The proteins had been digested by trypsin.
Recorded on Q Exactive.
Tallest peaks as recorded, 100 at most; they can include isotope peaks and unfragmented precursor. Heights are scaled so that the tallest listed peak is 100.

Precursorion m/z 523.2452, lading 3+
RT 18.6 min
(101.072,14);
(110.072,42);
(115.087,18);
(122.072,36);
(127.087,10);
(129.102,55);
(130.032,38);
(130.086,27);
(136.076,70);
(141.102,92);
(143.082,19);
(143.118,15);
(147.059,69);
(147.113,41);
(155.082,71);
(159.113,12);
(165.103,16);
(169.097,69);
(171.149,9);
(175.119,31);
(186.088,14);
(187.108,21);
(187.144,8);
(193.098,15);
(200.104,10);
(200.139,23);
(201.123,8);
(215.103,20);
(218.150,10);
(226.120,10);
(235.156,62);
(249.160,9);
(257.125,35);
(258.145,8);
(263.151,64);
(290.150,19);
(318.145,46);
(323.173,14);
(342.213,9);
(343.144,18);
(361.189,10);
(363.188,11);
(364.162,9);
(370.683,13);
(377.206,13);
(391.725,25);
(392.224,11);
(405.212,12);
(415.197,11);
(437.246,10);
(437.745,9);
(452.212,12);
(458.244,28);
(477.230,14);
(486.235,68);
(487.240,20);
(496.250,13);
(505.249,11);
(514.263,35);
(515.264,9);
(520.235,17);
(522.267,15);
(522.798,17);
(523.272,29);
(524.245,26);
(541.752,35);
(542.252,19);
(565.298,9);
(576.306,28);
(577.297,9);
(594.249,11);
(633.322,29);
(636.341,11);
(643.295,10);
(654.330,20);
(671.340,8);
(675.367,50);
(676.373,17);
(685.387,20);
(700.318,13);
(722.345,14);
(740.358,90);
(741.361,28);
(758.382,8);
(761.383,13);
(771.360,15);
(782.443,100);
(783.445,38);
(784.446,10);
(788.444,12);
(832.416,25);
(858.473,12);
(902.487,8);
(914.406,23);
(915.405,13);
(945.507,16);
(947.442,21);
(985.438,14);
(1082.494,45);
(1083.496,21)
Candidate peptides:
1. PAPGYPAC[+71.0371]PEHTEK 99%
Formula: C69H102N18O22S; Bond coverage: 9 of 13; Observed mass: 1566.714 Da; Order taken from the database: P1-A2, P3-G4, P9-E10, T12-E13
Ion assignments: 110.072 -> imm H, 129.102 -> y1-H2O, 130.086 -> y1-NH3, 136.076 -> imm Y, 141.102 -> a2, 147.113 -> y1, 169.097 -> b2, 226.120 -> int. APG, 258.145 -> y2-H2O, 318.145 -> int. PGY, 323.173 -> b4, 343.144 -> int. PAC[+71.0371], 364.162 -> int. PEH, 370.683 -> y6++, 377.206 -> y3, 415.197 -> int. PGYP, 458.244 -> a5, 486.235 -> b5, 487.240 -> b5 iso1, 496.250 -> y4-H2O, 514.263 -> y4, 515.264 -> y4 iso1, 541.752 -> y9++, 542.252 -> y9++ iso1, 594.249 -> int. PEHTE, 654.330 -> b7, 700.318 -> y12++, 722.345 -> y6-H2O, 740.358 -> y6, 741.361 -> y6 iso1, 914.406 -> y7, 915.405 -> y7 iso1, 985.438 -> y8, 1082.494 -> y9, 1083.496 -> y9 iso1